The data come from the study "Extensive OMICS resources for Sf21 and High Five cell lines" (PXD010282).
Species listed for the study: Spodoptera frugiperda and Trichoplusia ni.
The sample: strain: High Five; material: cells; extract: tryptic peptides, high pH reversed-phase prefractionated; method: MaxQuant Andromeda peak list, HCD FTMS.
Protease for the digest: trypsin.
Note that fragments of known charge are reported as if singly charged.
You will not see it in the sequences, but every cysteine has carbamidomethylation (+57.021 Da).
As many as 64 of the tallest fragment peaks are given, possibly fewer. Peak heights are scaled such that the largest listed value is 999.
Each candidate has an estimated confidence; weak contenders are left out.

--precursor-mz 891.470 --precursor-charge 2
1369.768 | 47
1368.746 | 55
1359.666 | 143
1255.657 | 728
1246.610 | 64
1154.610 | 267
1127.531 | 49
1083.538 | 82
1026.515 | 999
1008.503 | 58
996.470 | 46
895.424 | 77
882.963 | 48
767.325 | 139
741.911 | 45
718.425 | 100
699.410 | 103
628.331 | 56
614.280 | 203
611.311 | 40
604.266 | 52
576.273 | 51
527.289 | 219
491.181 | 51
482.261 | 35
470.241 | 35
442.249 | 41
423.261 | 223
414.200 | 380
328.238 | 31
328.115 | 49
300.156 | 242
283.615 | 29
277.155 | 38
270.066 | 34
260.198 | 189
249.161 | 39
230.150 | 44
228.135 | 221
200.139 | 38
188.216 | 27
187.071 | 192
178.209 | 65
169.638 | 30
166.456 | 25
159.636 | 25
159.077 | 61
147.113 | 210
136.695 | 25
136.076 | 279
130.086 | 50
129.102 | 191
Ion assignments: 147.113: y1; 260.198: y2; 423.261: y3; 699.410: y5; 1026.515: y8; 1154.610: y9; 1255.657: y10; 1368.746: y11; 187.071: b2; 300.156: b3; 414.200: b4; 527.289: b5; 628.331: b6; 1083.538: b10; 1246.610: b11; 1359.666: b12; 129.102: y1-H2O; 130.086: y1-NH3; 1008.503: y8-H2O; 611.311: b6-NH3; 159.077: a2; 882.963: precursor-NH3^2+; 200.139: LN-CO internal; 228.135: LN internal; 230.150: TK internal; 249.161: YL-CO internal; 277.155: YL internal; 328.115: PDD internal; 491.181: PDDY internal; 604.266: PDDYL internal; 767.325: PDDYLY internal; 136.076: Y immonium
Candidates, best first: {"DALNITKPDDYLYLK": "near certain"}
PTMs: none | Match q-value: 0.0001 | Source protein: Myosin heavy chain 95F isoform X1 (LOC113500466, A0A7E5W9C5) | Protein's organism: Trichoplusia ni | Order taken from the database: D1-A2, P8-D10